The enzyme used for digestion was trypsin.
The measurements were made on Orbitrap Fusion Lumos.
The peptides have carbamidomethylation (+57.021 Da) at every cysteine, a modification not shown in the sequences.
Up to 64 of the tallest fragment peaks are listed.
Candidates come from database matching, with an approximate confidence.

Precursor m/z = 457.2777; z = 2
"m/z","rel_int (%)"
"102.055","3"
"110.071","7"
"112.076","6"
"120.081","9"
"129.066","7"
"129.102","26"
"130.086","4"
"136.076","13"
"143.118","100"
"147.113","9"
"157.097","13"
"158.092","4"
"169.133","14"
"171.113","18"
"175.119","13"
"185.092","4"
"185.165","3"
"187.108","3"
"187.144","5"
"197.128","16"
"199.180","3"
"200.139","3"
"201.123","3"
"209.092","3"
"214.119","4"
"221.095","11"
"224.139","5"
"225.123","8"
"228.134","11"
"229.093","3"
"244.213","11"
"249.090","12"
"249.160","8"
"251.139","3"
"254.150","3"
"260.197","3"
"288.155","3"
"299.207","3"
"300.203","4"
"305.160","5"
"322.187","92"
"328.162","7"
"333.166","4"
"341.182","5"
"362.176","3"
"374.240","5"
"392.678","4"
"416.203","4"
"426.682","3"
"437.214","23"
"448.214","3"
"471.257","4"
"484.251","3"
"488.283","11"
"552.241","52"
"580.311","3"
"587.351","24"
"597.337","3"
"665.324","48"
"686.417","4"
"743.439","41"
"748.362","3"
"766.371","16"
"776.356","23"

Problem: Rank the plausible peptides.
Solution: GIGVVNNIK
Certainty: almost certain, 99%
Other contenders: n/a

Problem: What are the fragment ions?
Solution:
129.102	y1-H2O
130.086	y1-NH3
143.118	a2
147.113	y1
171.113	b2
200.139	a3
228.134	b3
260.197	y2
328.162	int VNN
374.240	y3
471.257	y4-NH3
488.283	y4
587.351	y5
686.417	y6
743.439	y7

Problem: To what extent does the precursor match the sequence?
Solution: Referenced to the computed m/z of 457.2769, the error is +1.7 ppm.